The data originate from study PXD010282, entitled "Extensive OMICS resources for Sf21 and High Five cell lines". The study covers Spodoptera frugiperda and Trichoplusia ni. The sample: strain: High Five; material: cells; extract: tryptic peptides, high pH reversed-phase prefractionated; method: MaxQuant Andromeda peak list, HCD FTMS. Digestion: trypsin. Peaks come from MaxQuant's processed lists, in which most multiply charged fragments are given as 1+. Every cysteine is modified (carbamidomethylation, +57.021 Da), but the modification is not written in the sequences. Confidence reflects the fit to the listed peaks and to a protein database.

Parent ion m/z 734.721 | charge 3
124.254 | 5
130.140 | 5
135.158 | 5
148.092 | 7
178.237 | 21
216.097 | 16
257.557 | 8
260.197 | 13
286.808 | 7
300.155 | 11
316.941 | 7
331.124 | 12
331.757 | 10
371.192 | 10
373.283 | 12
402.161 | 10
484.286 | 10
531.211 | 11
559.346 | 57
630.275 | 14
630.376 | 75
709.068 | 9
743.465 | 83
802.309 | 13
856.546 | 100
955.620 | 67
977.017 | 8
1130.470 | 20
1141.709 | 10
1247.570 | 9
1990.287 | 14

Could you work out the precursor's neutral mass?
In daltons, 2201.141, from (m/z − 1.00728) × 3.

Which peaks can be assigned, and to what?
b2 (216.097), y2 (260.197), int. AEV (300.155), b3 (331.124), int. LAGE (371.192), y3 (373.283), b4 (402.161), b5 (531.211), y5 (559.346), b6 (630.275), y6 (630.376), y7 (743.465), b8 (802.309), y8 (856.546), y9 (955.620), b12-H2O (1130.470), y11 (1141.709)

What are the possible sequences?
SQDAEVGDGTTSVVILAGELLK - very strong

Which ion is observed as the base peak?
For m/z 856.546, the assignment is y8: the last 8 residues (ILAGELLK), charge 1+.

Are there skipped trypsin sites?
No site was missed.

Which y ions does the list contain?
y2, y3, y5, y6, y7, y8, y9 and y11.

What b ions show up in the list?
b2, b3, b4, b5, b6 and b8.